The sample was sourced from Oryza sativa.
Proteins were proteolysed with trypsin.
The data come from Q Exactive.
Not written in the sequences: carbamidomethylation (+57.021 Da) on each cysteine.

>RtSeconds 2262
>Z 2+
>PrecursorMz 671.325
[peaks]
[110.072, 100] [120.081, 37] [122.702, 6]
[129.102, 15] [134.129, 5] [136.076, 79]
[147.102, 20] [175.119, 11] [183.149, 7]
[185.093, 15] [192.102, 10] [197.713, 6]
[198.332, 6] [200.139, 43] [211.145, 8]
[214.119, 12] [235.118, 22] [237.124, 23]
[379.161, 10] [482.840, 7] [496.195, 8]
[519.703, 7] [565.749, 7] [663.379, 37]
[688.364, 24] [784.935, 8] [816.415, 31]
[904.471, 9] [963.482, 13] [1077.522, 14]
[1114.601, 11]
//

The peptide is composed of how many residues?
11 residues.

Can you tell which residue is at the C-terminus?
Arginine [R].

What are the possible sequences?
YTNFQVDEIGR
Confidence: almost certain

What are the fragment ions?
120.081 = imm F, 136.076 = imm Y, 175.119 = y1, 237.124 = a2, 379.161 = b3, 688.364 = y6, 816.415 = y7, 963.482 = y8, 1077.522 = y9

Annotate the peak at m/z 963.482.
The peak at m/z 963.482 comes from y8, that is, the last 8 residues (FQVDEIGR), charge 1+.